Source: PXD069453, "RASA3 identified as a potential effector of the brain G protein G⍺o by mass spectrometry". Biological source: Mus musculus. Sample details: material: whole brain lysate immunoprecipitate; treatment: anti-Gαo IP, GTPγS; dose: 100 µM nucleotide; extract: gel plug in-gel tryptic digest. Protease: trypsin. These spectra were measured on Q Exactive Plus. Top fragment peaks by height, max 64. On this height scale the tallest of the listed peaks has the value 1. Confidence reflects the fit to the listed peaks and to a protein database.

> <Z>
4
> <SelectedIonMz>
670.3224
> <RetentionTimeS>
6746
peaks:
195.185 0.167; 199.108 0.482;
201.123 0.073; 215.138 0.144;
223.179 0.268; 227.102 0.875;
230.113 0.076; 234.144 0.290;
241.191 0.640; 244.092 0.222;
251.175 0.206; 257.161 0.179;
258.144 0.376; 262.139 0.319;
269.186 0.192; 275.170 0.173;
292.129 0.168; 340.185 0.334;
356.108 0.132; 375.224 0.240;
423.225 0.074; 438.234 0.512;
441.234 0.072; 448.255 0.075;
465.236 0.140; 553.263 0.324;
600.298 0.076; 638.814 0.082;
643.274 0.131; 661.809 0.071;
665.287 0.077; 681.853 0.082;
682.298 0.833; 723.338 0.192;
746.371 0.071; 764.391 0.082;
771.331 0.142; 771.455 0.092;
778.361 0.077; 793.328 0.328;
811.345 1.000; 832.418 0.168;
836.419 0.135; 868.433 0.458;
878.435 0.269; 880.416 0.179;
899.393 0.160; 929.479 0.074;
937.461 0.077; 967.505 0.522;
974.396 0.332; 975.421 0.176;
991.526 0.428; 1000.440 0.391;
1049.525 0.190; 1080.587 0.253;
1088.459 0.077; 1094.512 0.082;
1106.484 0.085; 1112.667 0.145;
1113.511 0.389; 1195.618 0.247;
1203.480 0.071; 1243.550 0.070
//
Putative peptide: (+42.01)-LLTQHENIKNEIDNYEEDYQK (strong)
Mods: acetylation on the N-terminus | Monoisotopic mass: 2677.2508 Da | Intensity explained: 43% | Precursor neutral mass: 2677.260 Da
Matched peaks:
811.345	y6
682.298	y5
241.191	a2
438.234	y3
991.526	b8
258.144	y2-NH3
793.328	y6-H2O
553.263	y4
878.435	b7
244.092	internal EN
251.175	b2-H2O
269.186	b2
257.161	y2-H2O
275.170	y2
292.129	internal YQ
215.138	internal LT
771.331	y12-H2O++
681.853	b11++
764.391	b6
1088.459	y8
230.113	internal TQ
1203.480	y9